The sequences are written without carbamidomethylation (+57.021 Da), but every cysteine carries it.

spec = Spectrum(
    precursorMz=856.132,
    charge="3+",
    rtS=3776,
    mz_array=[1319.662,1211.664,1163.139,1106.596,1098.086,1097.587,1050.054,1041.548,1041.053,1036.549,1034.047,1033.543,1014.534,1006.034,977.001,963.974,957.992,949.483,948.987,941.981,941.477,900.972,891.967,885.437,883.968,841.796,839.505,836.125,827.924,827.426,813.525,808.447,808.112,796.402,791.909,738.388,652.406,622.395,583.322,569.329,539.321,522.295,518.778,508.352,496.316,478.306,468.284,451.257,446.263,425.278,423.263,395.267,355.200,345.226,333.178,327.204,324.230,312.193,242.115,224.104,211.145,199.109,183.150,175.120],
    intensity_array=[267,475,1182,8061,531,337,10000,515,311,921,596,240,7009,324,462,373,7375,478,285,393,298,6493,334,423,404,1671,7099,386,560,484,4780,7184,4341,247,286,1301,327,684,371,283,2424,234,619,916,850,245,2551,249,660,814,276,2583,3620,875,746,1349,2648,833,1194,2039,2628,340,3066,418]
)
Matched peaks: y(3) at 333.178, y(4) at 446.263, y(5) at 583.322, y(9) at 1036.549, y(9)++ at 518.778, y(12) at 1319.662, y(13)++ at 738.388, y(16)++ at 900.972, y(17)++ at 957.992, y(18)++ at 1014.534, y(19)++ at 1050.054, y(20)++ at 1106.596, y(21)++ at 1163.139, y(22)++ at 1211.664, y(22)+++ at 808.112, b(2) at 242.115, b(3) at 355.200, b(4) at 468.284, b(5) at 539.321, b(6) at 652.406, y(16)-H2O++ at 891.967, y(17)-H2O++ at 948.987, y(17)-NH3++ at 949.483, y(19)-H2O++ at 1041.053, y(19)-NH3++ at 1041.548, y(20)-H2O++ at 1097.587, y(20)-NH3++ at 1098.086, b(2)-H2O at 224.104, a(3) at 327.204, internal PI-CO at 183.150, internal PI at 211.145, internal PIL at 324.230, internal PILA at 395.267, internal PILAI at 508.352, internal PILAIN at 622.395, y(22)+++ 13C at 808.447
Call: [+43.0058]-TPILAINPIDRPGEPENLHIADK (0.99)
Matched intensity: 78%
Cleavages seen: 13 of 22
Source protein: Titin (TTN, Q8WZ42)
Organism: Homo sapiens
Precursor neutral mass: 2565.374 Da

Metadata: organism=Homo sapiens. enzyme=trypsin. Fragmented by HCD.